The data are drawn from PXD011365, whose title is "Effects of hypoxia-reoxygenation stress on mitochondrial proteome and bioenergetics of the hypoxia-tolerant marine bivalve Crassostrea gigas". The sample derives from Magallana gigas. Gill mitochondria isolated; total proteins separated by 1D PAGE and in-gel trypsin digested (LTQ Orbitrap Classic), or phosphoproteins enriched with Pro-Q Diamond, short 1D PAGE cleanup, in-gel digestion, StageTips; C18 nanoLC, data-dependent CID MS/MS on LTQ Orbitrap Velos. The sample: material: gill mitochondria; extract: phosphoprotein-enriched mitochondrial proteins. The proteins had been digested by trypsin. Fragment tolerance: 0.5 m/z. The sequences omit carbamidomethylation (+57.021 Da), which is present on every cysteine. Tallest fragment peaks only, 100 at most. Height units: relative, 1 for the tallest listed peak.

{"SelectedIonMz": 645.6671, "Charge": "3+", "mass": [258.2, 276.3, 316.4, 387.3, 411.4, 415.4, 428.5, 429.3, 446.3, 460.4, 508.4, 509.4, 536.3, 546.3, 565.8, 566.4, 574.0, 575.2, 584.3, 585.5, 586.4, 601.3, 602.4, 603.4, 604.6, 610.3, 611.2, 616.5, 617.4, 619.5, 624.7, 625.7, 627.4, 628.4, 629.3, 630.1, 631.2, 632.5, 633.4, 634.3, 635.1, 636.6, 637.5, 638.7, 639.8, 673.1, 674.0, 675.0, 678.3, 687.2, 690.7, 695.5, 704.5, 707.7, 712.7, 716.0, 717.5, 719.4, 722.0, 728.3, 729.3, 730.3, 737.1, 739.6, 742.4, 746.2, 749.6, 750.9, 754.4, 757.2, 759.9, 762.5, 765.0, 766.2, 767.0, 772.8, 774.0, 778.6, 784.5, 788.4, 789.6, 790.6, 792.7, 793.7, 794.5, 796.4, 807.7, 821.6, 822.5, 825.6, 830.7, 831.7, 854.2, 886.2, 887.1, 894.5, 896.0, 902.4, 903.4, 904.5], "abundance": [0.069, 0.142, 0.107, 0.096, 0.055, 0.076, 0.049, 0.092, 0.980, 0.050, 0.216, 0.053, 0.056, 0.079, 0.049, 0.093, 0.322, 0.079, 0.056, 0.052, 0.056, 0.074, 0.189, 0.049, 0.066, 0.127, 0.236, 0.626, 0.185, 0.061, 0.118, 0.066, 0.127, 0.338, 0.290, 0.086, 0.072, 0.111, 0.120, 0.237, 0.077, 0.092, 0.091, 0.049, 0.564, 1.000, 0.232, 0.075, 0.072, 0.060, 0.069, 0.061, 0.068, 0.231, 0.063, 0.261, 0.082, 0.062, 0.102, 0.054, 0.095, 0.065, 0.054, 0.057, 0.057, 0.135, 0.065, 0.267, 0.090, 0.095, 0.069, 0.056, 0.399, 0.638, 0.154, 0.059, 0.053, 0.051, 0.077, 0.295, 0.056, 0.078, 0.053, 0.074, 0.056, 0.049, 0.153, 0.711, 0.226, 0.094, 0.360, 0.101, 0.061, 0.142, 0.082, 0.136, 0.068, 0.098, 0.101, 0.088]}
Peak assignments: [(633.4, "y5"), (616.5, "y10++"), (673.1, "y11++ +L"), (704.5, "b5"), (574.0, "b9++"), (788.4, "b6-NH3"), (276.3, "y2 or b2"), (508.4, "y8++ or b8-H2O++"), (766.2, "y12++ or b12++"), (821.6, "b13-H2O++ or y13-H2O++"), (830.7, "y13++ or b13++"), (902.4, "y7 or b7-H2O"), (639.8, "p-H2O+++")]
What it could be:
1) QFEWLTDIIREVEEK (confidence 98%)
Modified residues: none
Elemental formula: C88H135N21O28
Matched intensity: 34%
Cleavages seen: 4 of 14
Order taken from the database: Q1-W4, T6-I9, E11-K15